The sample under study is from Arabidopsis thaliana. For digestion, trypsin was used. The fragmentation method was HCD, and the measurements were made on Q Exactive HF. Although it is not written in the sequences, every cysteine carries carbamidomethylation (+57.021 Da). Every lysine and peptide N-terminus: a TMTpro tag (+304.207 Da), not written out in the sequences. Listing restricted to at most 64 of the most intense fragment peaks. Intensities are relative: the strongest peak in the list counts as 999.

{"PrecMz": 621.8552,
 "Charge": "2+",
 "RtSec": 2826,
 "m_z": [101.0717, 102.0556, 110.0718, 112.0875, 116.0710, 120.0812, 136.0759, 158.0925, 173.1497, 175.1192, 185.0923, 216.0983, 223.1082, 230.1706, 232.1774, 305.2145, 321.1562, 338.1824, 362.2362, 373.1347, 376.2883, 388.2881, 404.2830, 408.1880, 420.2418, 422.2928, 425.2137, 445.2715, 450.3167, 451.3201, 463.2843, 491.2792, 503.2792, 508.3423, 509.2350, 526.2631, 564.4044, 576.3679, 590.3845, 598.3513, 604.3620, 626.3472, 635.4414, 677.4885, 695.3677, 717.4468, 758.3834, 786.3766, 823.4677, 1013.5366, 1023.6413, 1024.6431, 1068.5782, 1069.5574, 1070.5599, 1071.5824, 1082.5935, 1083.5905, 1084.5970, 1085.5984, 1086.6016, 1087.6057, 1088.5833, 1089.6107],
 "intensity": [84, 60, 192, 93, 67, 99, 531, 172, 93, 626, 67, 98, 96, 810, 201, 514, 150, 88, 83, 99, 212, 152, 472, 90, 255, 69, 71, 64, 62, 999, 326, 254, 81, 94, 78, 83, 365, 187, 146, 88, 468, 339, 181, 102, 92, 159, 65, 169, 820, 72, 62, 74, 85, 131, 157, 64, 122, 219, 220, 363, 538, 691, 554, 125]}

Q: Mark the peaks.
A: y1 at 175.1192 | y2 at 338.1824 | y3 at 425.2137 | y4 at 526.2631 | y7 at 823.4677 | b1 at 420.2418 | b2 at 491.2792 | b3 at 604.3620 | b4 at 717.4468 | y1-17 at 158.0925 | y2-17 at 321.1562 | y3-17 at 408.1880 | y4-17 at 509.2350 | a2 at 463.2843 | a3 at 576.3679 | R-17 immonium at 112.0875 | Y immonium at 136.0759 | cleaved tag at 305.2145

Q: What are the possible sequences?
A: DAIITSYR
Reliability: very strong, 99%